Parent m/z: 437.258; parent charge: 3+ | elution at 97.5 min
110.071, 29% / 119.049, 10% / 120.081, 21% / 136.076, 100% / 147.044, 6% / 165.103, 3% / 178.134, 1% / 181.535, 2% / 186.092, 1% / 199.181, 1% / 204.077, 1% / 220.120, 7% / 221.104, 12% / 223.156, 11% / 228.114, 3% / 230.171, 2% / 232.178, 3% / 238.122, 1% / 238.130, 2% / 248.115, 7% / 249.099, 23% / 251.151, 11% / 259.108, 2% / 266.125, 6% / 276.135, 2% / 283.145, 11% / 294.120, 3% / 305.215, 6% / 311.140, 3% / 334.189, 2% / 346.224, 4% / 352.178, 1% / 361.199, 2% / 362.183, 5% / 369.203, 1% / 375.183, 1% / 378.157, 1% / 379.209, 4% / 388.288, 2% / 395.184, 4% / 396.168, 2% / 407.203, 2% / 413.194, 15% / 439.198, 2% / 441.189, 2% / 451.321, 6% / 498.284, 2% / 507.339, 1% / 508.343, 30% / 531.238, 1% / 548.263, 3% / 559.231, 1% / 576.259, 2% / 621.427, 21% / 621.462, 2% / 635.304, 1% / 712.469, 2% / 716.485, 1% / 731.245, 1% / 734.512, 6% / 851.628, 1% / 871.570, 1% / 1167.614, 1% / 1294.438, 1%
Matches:
#1 YFQHLLGK[+304.2071] 99%
Explained intensity: 68%; Cleavages seen: 6 of 7; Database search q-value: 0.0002; Species: Mus musculus; Residues the ladder does not order: Y1-F2
Explained peaks:
H immonium 110.071
F immonium 120.081
Y immonium 136.076
internal HL-28 223.156
internal QH-28 238.130
internal HL 251.151
internal QH 266.125
internal FQ 276.135
a2 283.145
cleaved tag 305.215
b2 311.140
internal QHL 379.209
internal FQH 413.194
b3 439.198
y1 451.321
y2 508.343
a4 548.263
b4-17 559.231
b4 576.259
y3 621.427
y4 734.512
y5 871.570

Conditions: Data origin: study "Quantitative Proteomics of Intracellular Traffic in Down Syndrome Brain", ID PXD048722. The sample derives from Mus musculus. Digestion of the proteins employed trypsin. Measurements were performed with Orbitrap Fusion as the instrument.